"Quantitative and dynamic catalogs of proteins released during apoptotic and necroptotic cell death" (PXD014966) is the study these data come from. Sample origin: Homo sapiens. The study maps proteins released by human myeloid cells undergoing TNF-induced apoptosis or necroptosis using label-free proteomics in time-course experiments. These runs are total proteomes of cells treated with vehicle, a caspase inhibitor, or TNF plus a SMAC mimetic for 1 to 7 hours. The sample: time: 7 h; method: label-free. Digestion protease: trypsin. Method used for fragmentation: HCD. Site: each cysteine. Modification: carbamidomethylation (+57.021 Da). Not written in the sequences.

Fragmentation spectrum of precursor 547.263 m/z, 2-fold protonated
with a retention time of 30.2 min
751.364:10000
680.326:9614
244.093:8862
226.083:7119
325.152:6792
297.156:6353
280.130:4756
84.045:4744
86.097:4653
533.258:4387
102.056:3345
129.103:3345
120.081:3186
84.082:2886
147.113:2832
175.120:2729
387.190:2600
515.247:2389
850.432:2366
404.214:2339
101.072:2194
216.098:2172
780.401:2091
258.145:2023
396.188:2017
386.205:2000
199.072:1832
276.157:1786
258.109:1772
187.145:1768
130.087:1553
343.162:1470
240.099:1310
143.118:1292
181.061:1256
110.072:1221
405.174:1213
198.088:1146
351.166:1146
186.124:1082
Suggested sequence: ENVAFEQEK 0.99
Modified residues: none
Elemental formula: C47H72N12O18
Monoisotopic mass: 1092.5088 Da
Matched intensity: 75%
Bond coverage: 7 of 8
Taxon: Homo sapiens
Residues whose order the peaks leave open: E1-N2
Interpreted peaks:
84.045  E-H2O immonium
84.082  K-NH3 immonium
101.072  Q immonium
102.056  a1
120.081  F immonium
129.103  y1-H2O
130.087  y1-NH3
147.113  y1
216.098  a2
226.083  b2-H2O
240.099  internal-EQ-H2O
244.093  b2
258.109  internal-EQ
258.145  y2-H2O
276.157  y2
325.152  b3-H2O
343.162  b3
386.205  y3-H2O
387.190  y3-NH3
396.188  b4-H2O
404.214  y3
405.174  internal-FEQ
515.247  y4-H2O
533.258  y4
680.326  y5
751.364  y6
850.432  y7